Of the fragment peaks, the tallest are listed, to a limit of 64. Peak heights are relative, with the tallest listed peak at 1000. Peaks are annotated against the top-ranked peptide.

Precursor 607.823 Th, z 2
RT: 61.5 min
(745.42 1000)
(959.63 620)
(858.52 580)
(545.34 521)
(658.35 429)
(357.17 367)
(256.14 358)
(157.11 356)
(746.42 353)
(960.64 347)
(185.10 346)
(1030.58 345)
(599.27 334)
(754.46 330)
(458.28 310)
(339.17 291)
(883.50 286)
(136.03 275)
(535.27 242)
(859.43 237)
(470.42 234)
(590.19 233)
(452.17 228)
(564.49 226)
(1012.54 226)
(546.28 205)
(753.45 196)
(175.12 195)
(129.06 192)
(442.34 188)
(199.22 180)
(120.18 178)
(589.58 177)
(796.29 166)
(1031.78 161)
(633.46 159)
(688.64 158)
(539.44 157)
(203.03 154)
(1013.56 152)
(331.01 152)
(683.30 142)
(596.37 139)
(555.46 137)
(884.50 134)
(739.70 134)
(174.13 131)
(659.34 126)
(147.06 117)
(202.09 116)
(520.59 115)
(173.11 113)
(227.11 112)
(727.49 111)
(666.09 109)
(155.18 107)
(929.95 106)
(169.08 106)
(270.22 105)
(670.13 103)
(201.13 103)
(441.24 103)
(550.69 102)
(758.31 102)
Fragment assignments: 175.12 -> y1 +R; 458.28 -> y4 +PGE; 545.34 -> y5 +S; 658.35 -> y6 +L; 745.42 -> y7 +S; 858.52 -> y8 +L; 959.63 -> y9 +T; 1030.58 -> y10 +A; 564.49 -> y11^2 +P; 185.10 -> b2 +SP; 256.14 -> b3 +A; 357.17 -> b4 +T; 470.42 -> b5 +L; 441.24 -> y4-NH3; 339.17 -> b4-H2O; 157.11 -> a2; 442.34 -> a5; 883.50 -> a10; 1012.54 -> y10-H2O or a11; 599.27 -> prec-H2O^2; 546.28 -> y5 M+1; 659.34 -> y6 M+1; 746.42 -> y7 M+1; 859.43 -> y8 M+1; 960.64 -> y9 M+1
Assignment: SPATLSLSPGER, firm
Mods: none
Formula: C51H87N15O19
Theoretical neutral mass: 1213.6303 Da
Matched intensity: 59%
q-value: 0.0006
Peptide ends: one end was not made by the enzyme

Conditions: Species of origin: Homo sapiens. Sample conditions: material: neuron-derived exosomes from blood plasma; clinical group: Parkinson disease; extract: L1CAM immunocapture, S-trap tryptic digest. Digestion was done with trypsin. Acquisition: HCD on Orbitrap Fusion. Expect fragment mass errors of up to 0.5 m/z.